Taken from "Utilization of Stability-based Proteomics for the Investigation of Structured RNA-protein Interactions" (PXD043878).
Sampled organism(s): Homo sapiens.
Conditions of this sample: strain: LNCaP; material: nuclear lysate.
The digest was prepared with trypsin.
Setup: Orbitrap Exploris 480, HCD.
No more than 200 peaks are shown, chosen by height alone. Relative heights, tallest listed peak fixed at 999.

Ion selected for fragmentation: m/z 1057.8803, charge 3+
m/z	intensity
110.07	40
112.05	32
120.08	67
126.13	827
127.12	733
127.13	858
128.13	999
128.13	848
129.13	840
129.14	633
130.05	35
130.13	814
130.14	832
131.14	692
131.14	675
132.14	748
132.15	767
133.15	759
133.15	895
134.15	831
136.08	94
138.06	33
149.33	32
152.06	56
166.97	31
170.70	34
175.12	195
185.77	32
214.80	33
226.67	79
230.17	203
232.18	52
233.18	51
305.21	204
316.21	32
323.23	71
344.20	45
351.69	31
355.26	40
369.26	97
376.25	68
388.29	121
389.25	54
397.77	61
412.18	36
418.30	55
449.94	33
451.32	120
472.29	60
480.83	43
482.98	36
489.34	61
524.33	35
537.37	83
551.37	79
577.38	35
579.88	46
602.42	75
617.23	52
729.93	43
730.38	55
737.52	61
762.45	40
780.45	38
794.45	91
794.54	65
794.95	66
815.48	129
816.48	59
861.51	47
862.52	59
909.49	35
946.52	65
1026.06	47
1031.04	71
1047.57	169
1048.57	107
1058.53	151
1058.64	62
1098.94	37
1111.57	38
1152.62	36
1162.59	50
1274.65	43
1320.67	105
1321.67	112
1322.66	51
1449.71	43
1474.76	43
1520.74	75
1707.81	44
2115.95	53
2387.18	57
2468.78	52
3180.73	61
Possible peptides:
1. (+304.21)-K(+304.21)GPPLGGGEGEAESADTMPFVM(+15.99)LTR (0.50)
2. (+304.21)-K(+304.21)GPPLGGGEGEAESADTM(+15.99)PFVMLTR (0.40)
Same sequence; the site is what is uncertain.
Protein's organism: Homo sapiens | Measured neutral mass: 3170.619 Da
Identified fragments, assuming the first: 120.08: Imm-F | 126.13: tag reporter | 127.12: tag reporter | 127.13: tag reporter | 128.13: tag reporter | 128.13: tag reporter | 129.13: tag reporter | 129.14: tag reporter | 130.13: tag reporter | 130.14: tag reporter | 131.14: tag reporter | 131.14: tag reporter | 132.14: tag reporter | 132.15: tag reporter | 133.15: tag reporter | 133.15: tag reporter | 134.15: tag reporter | 175.12: y1 | 305.21: whole tag | 344.20: internal-PFV | 369.26: b1²⁺ | 389.25: y3 | 397.77: b2²⁺ | 472.29: y4-CH4SO | 551.37: b5²⁺ | 579.88: b6²⁺ | 729.93: b10²⁺ | 737.52: b1 | 794.45: b11²⁺ | 794.54: b2 | 794.95: b11²⁺+i | 815.48: y7-CH4SO | 816.48: y7-CH4SO+i | 946.52: y8-CH4SO | 1031.04: b16²⁺ | 1047.57: y9-CH4SO | 1048.57: y9-CH4SO+i | 1111.57: y9 | 1162.59: y10-CH4SO | 1320.67: y12-CH4SO | 1321.67: y12-CH4SO+i | 1449.71: y13-CH4SO | 1520.74: y14-CH4SO